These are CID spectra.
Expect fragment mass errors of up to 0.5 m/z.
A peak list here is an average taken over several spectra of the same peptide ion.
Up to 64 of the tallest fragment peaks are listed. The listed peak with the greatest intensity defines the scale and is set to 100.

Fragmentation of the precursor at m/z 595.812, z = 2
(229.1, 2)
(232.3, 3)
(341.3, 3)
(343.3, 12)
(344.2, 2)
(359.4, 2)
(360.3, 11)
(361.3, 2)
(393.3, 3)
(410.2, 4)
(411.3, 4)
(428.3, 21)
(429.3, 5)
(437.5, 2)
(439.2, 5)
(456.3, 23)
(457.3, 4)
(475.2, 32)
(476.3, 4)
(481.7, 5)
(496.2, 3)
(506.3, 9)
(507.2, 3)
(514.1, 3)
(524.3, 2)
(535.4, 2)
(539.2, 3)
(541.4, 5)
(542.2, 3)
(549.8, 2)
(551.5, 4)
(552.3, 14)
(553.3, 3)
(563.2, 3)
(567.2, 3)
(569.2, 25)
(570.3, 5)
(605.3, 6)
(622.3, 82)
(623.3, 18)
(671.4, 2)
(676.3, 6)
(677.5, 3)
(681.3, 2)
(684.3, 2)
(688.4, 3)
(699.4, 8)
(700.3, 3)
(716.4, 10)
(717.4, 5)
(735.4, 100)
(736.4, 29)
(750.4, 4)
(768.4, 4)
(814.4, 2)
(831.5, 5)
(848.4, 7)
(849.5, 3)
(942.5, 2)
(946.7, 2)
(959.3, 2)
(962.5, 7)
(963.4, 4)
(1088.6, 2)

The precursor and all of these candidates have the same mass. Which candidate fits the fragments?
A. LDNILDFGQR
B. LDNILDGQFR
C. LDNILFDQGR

The answer is LDNILFDQGR, option C. b and y ions matched: 14 for A, 12 for B and 16 for C.

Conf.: confident, 99%
Fragment matches: 229.1 [b2], 343.3 [b3], 360.3 [y3], 361.3 [y3 M+1], 428.3 [a4], 439.2 [b4-NH3], 456.3 [b4], 475.2 [y4], 476.3 [y4 M+1], 552.3 [b5-NH3], 553.3 [b5-NH3 M+1], 569.2 [b5], 570.3 [b5 M+1], 605.3 [y5-NH3], 622.3 [y5], 623.3 [y5 M+1], 688.4 [a6], 699.4 [b6-NH3], 700.3 [b6-NH3 M+1], 716.4 [b6], 735.4 [y6], 736.4 [y6 M+1], 814.4 [b7-NH3], 848.4 [y7], 849.5 [y7 M+1], 942.5 [b8-NH3], 962.5 [y8], 963.4 [y8 M+1]